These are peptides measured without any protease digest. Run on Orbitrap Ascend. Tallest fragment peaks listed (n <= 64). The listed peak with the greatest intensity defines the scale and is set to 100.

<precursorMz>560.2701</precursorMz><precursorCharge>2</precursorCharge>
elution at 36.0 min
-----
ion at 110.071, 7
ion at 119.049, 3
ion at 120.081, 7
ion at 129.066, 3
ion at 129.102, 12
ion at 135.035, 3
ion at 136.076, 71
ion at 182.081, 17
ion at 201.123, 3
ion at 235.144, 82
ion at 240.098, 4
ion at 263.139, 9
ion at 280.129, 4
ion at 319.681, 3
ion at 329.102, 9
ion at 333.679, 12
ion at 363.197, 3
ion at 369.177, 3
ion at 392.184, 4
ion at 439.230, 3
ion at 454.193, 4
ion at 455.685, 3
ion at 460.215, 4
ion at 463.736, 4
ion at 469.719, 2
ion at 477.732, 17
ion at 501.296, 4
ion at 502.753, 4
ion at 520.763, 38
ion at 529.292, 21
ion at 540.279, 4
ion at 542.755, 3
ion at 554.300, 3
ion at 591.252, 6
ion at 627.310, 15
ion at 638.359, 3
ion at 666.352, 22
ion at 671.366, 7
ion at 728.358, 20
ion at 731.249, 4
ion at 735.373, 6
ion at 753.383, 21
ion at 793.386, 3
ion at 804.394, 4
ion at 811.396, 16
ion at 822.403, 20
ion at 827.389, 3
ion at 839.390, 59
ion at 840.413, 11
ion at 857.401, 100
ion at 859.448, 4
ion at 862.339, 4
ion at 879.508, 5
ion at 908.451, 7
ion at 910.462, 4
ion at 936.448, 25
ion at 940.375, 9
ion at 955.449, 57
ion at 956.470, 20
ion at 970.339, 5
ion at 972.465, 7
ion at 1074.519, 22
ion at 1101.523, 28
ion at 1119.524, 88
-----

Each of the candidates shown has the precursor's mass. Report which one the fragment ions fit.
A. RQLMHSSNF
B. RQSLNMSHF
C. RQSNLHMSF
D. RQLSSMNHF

A, i.e. RQLMHSSNF. Count of matched b and y ions: 9 for A, 1 for B, 1 for C and 1 for D.

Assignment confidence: near certain
Labelled peaks: imm H (110.071), imm F (120.081), y2 (280.129), b5^2 (333.679), y4 (454.193), b8^2 (477.732), a4 (501.296), b4 (529.292), y5 (591.252), a5 (638.359), b5 (666.352), b6-H2O (735.373), b6 (753.383), b7-H2O (822.403), b7 (840.413), b8-H2O (936.448)